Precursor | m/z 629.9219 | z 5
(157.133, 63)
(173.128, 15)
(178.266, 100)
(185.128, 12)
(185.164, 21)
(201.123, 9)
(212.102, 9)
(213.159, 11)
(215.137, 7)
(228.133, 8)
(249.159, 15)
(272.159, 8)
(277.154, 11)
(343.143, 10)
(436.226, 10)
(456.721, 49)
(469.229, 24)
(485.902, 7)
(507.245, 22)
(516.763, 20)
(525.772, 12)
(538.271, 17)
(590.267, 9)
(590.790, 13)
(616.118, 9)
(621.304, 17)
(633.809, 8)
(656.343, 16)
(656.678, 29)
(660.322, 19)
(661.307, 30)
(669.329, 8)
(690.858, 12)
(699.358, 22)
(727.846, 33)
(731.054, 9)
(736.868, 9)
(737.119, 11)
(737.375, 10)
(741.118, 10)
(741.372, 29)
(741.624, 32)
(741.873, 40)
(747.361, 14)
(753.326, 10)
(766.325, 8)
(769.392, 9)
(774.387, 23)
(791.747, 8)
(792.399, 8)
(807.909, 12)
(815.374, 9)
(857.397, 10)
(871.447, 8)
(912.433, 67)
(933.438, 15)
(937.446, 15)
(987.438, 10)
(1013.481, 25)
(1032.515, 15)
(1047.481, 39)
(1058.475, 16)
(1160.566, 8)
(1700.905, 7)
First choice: ALSDHHIYLEGTLLKPNMVTPGHAC(+71.04)TQK
Match probability: 0.35
Close rivals: none
Interpreted peaks:
* 621.304 = y5
* 815.374 = y7 +GH
* 912.433 = y8 +P
* 456.721 = y8++
* 1013.481 = y9 +T
* 507.245 = y9++
* 727.846 = y13++
* 656.343 = y18+++
* 699.358 = y19+++ +E
* 185.128 = b2 +AL
* 272.159 = b3 +S
* 661.307 = b6 +DHH
* 774.387 = b7 +I
* 937.446 = b8 +Y
* 469.229 = b8++
* 525.772 = b9++ +L
* 669.329 = b12++ +EGT
* 1032.515 = b9-H2O
* 516.763 = b9-H2O++
* 660.322 = b12-H2O++
* 157.133 = a2
* 173.128 = internal LS-CO
* 201.123 = internal LS
* 212.102 = internal PN
* 215.137 = internal TL
* 249.159 = internal IY-CO
* 277.154 = internal IY
* 343.143 = internal PNM
* 656.678 = y18+++ isotope

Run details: The sample: organism: Papio (baboon). Digestion protease: trypsin. Mass spectrometer: Orbitrap Fusion Lumos. Fragmentation method: HCD.